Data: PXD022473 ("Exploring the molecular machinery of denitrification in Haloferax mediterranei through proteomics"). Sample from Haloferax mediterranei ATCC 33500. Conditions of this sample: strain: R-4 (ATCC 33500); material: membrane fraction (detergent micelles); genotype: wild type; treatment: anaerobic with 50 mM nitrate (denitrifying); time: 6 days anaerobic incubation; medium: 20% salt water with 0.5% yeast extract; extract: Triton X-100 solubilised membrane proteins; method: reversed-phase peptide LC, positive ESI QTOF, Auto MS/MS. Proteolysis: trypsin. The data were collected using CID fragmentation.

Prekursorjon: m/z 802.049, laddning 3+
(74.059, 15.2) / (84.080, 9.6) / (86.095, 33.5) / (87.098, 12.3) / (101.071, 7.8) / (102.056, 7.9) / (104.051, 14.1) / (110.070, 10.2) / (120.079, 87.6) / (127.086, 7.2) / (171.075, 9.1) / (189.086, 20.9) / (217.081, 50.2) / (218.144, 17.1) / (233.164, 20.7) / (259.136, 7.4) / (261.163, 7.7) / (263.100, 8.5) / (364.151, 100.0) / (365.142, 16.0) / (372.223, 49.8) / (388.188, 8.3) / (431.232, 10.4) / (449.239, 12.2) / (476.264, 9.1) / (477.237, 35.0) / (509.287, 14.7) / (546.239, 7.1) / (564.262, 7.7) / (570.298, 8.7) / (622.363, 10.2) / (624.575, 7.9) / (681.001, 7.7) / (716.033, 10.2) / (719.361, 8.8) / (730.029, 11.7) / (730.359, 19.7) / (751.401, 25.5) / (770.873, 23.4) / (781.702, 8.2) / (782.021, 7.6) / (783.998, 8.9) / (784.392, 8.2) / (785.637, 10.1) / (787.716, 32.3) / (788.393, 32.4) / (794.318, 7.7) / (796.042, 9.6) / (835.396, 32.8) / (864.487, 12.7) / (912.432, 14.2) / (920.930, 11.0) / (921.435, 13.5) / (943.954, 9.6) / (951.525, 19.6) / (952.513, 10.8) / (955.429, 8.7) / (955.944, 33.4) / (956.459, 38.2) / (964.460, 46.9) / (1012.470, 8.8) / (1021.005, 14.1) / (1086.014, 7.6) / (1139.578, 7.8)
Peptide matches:
  TDFISK[+43.0058]ESAQDGMSIELHPGAK	high
Modified residues: carbamylation on K6 | Elemental formula: C102H162N28O37S | Calculated monoisotopic mass: 2403.1376 Da | Share of listed intensity explained: 71% | Bond coverage: 14 of 21 | Protein match: C4-dicarboxylate ABC transporter substrate-binding protein (imp, I3R8S8) | Position in protein: 311-332 | Species: Haloferax mediterranei | Measured neutral mass: 2403.125 Da | Order not shown by the fragments: T1-D2, S8-D11, G12-M13, P19-A21
Identified fragments: y1++ at 74.06; Imm-K-NH3 at 84.08; Imm-L/I at 86.10; Imm-Q at 101.07; Imm-E at 102.06; Imm-M at 104.05; Imm-H at 110.07; Imm-F at 120.08; a2 at 189.09; b2 at 217.08; int. DF at 263.10; b3 at 364.15; y4 at 372.22; a4 at 449.24; y9++ at 476.26; b4 at 477.24; y5 at 509.29; b5 at 564.26; y11++ at 570.30; y6 at 622.36; y19+++ at 681.00; y20+++ at 730.03; y20+++ isotope at 730.36; y7 at 751.40; y15++ at 770.87; parent-H2O+++ at 796.04; y16++ at 835.40; y8 at 864.49; y17-NH3++ at 912.43; y17++ at 920.93; y17++ isotope at 921.44; y9 at 951.53; y18-NH3++ at 955.94; y18++ at 964.46; y19++ at 1021.01; y20-NH3++ at 1086.01; y11 at 1139.58